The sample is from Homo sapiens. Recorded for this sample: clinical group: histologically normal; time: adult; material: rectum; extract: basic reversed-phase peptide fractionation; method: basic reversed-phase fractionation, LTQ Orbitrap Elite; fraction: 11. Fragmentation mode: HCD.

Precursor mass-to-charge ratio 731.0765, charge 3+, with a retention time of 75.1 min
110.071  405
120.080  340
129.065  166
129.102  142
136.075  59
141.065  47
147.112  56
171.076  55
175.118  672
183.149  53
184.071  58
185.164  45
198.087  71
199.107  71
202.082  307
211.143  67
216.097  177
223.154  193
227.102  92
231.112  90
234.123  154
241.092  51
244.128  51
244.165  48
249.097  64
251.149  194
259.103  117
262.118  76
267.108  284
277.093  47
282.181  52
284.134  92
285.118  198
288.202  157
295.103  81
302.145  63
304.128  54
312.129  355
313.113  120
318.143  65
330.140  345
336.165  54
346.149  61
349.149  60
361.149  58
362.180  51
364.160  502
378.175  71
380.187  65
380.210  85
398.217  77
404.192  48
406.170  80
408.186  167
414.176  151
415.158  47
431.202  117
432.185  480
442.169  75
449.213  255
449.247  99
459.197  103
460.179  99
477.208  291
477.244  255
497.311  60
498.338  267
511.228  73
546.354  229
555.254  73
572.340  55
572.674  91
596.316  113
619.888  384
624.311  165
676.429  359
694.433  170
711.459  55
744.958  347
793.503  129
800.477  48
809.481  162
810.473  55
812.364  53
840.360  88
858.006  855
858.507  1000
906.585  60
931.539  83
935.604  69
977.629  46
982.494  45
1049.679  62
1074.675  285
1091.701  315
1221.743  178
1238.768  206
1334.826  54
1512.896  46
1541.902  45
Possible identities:
* AGSNFPEHIFPALVGRPIIR (firm)
Mods: none | Elemental formula: C102H159N29O25 | Theoretical neutral mass: 2190.2062 Da | Precursor mass error: +0.7 ppm | Protein: Actin-related protein 2 (ACTR2, P61160) | Location: 23-42 | Protein's organism: Homo sapiens | Neutral mass: 2190.208 Da | Stretches of unproven order: A1-G2, P11-V14, G15-R16, P17-I18
Fragment annotation:
110.071: immonium H
120.080: immonium F
129.065: b2
175.118: y1
183.149: PI-CO internal
184.071: SN-H2O internal
198.087: b3-H2O
199.107: PE-CO internal
202.082: SN internal
211.143: PI internal
216.097: b3
223.154: HI-CO internal
227.102: PE internal
234.123: NF-CO internal
241.092: GSN-H2O internal
249.097: EH-H2O internal
251.149: HI internal
259.103: GSN internal
262.118: NF internal
267.108: EH internal
282.181: PAL internal
288.202: y2
302.145: a4
312.129: b4-H2O
313.113: b4-NH3
330.140: b4
346.149: PEH-H2O internal
349.149: SNF internal
364.160: PEH internal
398.217: HIF internal
406.170: GSNF internal
449.213: a5
459.197: b5-H2O
460.179: b5-NH3
477.208: b5
477.244: PEHI internal
498.338: y4
511.228: FPEH internal
546.354: y10²⁺
619.888: y11²⁺
624.311: PEHIF internal
676.429: y12²⁺
694.433: y6-NH3
711.459: y6
744.958: y13²⁺
793.503: y7-NH3
800.477: y14-H2O²⁺
809.481: y14²⁺
812.364: a8
840.360: b8
858.006: y15²⁺
858.507: y15²⁺ isotope
906.585: y8-NH3
931.539: y16²⁺
977.629: y9-NH3
1074.675: y10-NH3
1091.701: y10
1221.743: y11-NH3
1238.768: y11
1334.826: y12-NH3